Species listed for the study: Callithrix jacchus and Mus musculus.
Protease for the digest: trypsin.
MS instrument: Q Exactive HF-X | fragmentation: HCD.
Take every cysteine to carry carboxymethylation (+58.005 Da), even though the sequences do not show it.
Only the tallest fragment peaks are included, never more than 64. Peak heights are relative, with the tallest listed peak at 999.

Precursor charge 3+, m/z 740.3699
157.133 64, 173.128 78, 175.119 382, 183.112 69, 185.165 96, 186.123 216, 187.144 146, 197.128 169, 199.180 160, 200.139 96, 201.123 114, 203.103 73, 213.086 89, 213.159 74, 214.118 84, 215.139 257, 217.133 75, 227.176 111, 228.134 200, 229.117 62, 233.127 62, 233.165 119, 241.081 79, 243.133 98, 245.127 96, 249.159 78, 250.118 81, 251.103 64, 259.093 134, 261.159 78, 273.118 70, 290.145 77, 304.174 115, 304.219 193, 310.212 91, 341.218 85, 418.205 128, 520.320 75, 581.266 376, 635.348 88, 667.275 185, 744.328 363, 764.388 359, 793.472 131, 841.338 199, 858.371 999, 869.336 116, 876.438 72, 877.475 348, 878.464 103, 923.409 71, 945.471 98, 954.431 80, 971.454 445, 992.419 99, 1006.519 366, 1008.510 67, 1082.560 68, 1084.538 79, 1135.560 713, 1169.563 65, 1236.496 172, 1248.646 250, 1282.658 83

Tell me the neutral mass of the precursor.
2218.088 Da. Working: subtract the proton mass 1.00728 from the m/z, then multiply by 3.

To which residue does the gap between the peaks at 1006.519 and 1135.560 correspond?
Observed difference: 129.041. Matching residue: glutamate (E). Residue mass: 129.043.

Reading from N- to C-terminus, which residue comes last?
R, arginine.

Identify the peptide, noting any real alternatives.
IVVHADELEELINYYQDR (confidence 0.99)

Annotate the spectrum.
  175.119 y1
  185.165 a2
  199.180 int LI-28
  200.139 int IN-28
  213.159 b2
  215.139 int EL-28
  227.176 int LI
  228.134 int IN
  241.081 int EE-18
  243.133 int EL
  259.093 int EE
  273.118 y2-17
  290.145 y2
  341.218 int LIN
  418.205 y3
  520.320 b5
  581.266 y4
  635.348 b6
  744.328 y5
  764.388 b7
  841.338 y6-17
  858.371 y6
  877.475 b8
  954.431 y15^2
  971.454 y7
  1006.519 b9
  1084.538 y8
  1135.560 b10
  1248.646 b11

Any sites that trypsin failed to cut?
None were missed.